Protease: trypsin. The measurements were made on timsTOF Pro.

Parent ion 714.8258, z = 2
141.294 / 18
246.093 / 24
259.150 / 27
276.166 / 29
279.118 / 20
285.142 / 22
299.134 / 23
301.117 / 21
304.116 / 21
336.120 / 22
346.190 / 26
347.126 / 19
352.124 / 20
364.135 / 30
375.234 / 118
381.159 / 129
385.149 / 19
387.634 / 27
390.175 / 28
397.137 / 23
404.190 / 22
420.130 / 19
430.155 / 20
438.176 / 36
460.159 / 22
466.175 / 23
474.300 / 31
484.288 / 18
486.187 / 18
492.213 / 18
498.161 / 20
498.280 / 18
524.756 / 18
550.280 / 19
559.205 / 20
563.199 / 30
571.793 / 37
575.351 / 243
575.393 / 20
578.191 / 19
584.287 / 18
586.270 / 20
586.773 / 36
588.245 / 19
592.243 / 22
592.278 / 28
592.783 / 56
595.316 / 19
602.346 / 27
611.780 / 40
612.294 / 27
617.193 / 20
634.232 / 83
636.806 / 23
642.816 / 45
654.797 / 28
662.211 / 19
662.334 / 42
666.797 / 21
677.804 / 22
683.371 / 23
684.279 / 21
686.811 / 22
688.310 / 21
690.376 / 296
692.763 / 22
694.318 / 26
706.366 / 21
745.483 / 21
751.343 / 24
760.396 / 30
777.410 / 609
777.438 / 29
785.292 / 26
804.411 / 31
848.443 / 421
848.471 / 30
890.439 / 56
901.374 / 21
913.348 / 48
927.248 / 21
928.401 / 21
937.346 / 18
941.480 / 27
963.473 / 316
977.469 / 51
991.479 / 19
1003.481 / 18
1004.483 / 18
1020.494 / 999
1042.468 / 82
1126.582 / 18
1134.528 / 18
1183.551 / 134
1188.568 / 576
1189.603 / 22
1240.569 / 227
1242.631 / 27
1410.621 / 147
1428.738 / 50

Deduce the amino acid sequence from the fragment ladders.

Neutral mass 1427.637 Da (precursor m/z 714.8258, 2+).

y ladder, read from the C-terminal end, beginning with water plus a proton (19.018):
y2 276.166: +257.148 = a gap that fits E + K, or R + T (order open)
y3 375.234: +99.068 = V
y4 474.300: +99.066 = V
y5 575.351: +101.051 = T
y6 690.376: +115.025 = D
y7 777.410: +87.034 = S
y8 848.443: +71.033 = A
y9 963.473: +115.030 = D
y10 1020.494: +57.021 = G
y11 1183.551: +163.057 = Y
y12 1240.569: +57.018 = G
MH+ minus the last y ion: 188.08 = a gap that fits G + M, or S + T (order open)

Stepping through the b ions from the N-terminus, beginning from a proton (1.007):
b? 246.093: +245.086 = a gap that fits M + N (order open)
b? 466.175: +220.082 = a gap that fits G + Y (order open)

From these steps alone: [gap 188.08]GYGDASDTVV[gap 257.148].

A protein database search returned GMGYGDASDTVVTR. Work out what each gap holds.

188.08 Da is GM, whose residues add up to 188.062.
257.148 Da is TR, whose residues add up to 257.149.
Calculated mass 1427.635 Da; observed 1427.637 Da.

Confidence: very strong
Ions assigned: [(276.166, "y2+"), (375.234, "y3+"), (474.300, "y4+"), (575.351, "y5+"), (690.376, "y6+"), (777.410, "y7+"), (848.443, "y8+"), (963.473, "y9+"), (1020.494, "y10+"), (1183.551, "y11+"), (592.278, "y11++"), (1240.569, "y12+"), (246.093, "b3+"), (466.175, "b5+"), (611.780, "y12-H2O++"), (677.804, "y13-NH3++"), (563.199, "b6-H2O+"), (634.232, "b7-H2O+"), (438.176, "a5+"), (336.120, "int YGD")]
Probably co-isolated: GAIPNSGC[Carbamidomethyl]ANEVIK (2+, m/z 715.36): y5+ 602.346, y8+ 890.439, y9+ 977.469, y11+ 1188.568